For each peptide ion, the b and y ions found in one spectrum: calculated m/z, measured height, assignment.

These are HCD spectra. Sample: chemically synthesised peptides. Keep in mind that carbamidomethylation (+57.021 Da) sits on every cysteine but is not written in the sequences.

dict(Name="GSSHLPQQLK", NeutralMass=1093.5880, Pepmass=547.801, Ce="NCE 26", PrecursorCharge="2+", peaks=[(145.061, 1, "b(2)"), (147.113, 10, "y(1)"), (260.197, 9, "y(2)"), (354.177, 4, "b(7)^2"), (369.152, 23, "b(4)"), (388.255, 3, "y(3)"), (418.206, 6, "b(8)^2"), (432.259, 29, "y(7)^2"), (474.749, 4, "b(9)^2"), (475.775, 18, "y(8)^2"), (482.236, 57, "b(5)"), (516.314, 2, "y(4)"), (519.291, 4, "y(9)^2"), (613.367, 100, "y(5)"), (707.347, 5, "b(7)"), (726.451, 27, "y(6)"), (835.406, 11, "b(8)"), (863.510, 5, "y(7)"), (948.490, 11, "b(9)")])

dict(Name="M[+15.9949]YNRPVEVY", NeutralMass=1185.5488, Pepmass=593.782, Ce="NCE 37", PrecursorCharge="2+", peaks=[(182.081, 83, "y(1)"), (281.150, 16, "y(2)"), (291.129, 26, "b(4)^2"), (311.106, 8, "b(2)"), (339.655, 11, "b(5)^2"), (389.189, 7, "b(6)^2"), (425.149, 2, "b(3)"), (453.711, 5, "b(7)^2"), (581.250, 24, "b(4)"), (606.313, 3, "y(5)"), (762.414, 6, "y(6)"), (777.371, 27, "b(6)"), (876.457, 23, "y(7)"), (906.414, 100, "b(7)"), (1005.482, 6, "b(8)"), (1039.521, 8, "y(8)")])

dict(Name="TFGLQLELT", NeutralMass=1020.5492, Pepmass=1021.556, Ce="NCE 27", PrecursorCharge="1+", peaks=[(233.150, 6, "y(2)"), (249.123, 17, "b(2)"), (306.145, 50, "b(3)"), (362.192, 4, "y(3)"), (419.229, 43, "b(4)"), (475.276, 5, "y(4)"), (547.287, 67, "b(5)"), (603.335, 17, "y(5)"), (660.372, 73, "b(6)"), (716.419, 5, "y(6)"), (773.440, 9, "y(7)"), (789.414, 100, "b(7)"), (902.498, 56, "b(8)")])

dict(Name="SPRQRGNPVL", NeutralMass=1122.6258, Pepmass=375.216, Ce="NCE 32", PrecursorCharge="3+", peaks=[(132.102, 4, "y(1)"), (185.092, 1, "b(2)"), (313.180, 1, "b(5)^2"), (341.193, 1, "b(3)"), (341.691, 2, "b(6)^2"), (398.712, 100, "b(7)^2"), (447.239, 8, "b(8)^2"), (496.773, 1, "b(9)^2"), (796.417, 1, "b(7)")])

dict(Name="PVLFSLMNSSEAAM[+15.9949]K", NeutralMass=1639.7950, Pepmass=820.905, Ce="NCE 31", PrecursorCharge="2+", peaks=[(147.113, 6, "y(1)"), (197.128, 100, "b(2)"), (294.148, 15, "y(2)"), (310.213, 70, "b(3)"), (365.185, 12, "y(3)"), (436.222, 14, "y(4)"), (457.281, 16, "b(4)"), (544.313, 11, "b(5)"), (565.265, 5, "y(5)"), (652.297, 6, "y(6)"), (657.397, 5, "b(6)"), (739.329, 12, "y(7)"), (788.438, 4, "b(7)"), (853.372, 21, "y(8)"), (984.412, 32, "y(9)"), (1097.497, 15, "y(10)"), (1184.529, 36, "y(11)"), (1331.597, 27, "y(12)"), (1444.681, 18, "y(13)")])